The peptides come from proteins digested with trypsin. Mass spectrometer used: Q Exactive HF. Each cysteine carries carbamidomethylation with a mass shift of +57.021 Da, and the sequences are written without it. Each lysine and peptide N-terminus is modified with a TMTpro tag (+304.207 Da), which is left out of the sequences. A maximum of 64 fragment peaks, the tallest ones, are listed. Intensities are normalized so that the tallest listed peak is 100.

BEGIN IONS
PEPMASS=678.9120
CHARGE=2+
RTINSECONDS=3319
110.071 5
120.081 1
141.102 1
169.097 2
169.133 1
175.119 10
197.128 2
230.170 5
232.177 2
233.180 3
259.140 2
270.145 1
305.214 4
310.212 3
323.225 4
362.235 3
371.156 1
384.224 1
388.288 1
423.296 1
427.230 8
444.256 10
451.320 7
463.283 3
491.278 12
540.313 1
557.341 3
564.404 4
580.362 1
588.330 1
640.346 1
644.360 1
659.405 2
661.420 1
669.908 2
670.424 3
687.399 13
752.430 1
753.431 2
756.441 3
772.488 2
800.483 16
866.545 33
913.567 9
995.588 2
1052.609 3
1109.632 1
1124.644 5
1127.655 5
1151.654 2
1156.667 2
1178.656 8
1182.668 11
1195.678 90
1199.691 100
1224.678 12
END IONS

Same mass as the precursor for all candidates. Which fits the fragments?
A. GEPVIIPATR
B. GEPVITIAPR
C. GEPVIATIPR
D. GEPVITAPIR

A
The counts of b and y ions that match are 12 for A, 10 for B, 10 for C and 10 for D.

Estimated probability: 99%
Explained peaks:
866.545: y8
800.483: b5
687.399: b4
491.278: b2
444.256: y4
175.119: y1
913.567: b6
427.230: y4-NH3
305.214: tag ion
463.283: a2
557.341: y5
362.235: b1
310.212: internal-PVI
670.424: y6
995.588: y9
259.140: y2-NH3
659.405: a4
772.488: a5
669.908: precursor-H2O 2+
540.313: y5-NH3
270.145: internal-PAT
423.296: internal-PVII
588.330: b3